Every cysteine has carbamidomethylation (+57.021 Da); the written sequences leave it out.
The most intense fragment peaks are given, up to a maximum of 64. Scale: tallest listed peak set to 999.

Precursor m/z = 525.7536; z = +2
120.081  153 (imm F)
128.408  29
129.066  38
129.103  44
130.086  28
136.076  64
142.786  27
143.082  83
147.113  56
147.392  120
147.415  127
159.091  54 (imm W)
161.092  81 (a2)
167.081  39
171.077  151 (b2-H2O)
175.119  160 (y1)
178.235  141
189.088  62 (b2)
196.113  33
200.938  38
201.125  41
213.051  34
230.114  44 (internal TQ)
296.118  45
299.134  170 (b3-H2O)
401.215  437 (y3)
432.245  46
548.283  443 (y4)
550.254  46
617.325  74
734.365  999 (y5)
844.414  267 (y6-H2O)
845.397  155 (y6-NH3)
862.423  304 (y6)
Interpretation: STQWFPER
Est. probability: 0.99
Modifications: none
Formula: C48H67N13O14
Calculated monoisotopic mass: 1049.4930 Da
Intensity explained: 75%
Backbone bonds with an ion: 5 of 7
Protein match: Protein smoothened (LOC113492866, A0A7E5VDL4)
Position in protein: 58-65
Protein's organism: Trichoplusia ni
Measured neutral mass: 1049.493 Da
Residues whose order the peaks leave open: S1-T2, P6-E7

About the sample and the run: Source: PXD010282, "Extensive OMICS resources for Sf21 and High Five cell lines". The study's record names Spodoptera frugiperda and Trichoplusia ni. Recorded for this sample: strain: High Five; material: cells; extract: tryptic peptides, high pH reversed-phase prefractionated; method: MaxQuant Andromeda peak list, HCD FTMS. Proteolytic enzyme: trypsin. These are deconvoluted peaks, so an ion of higher charge, the precursor included, can appear at its 1+ m/z.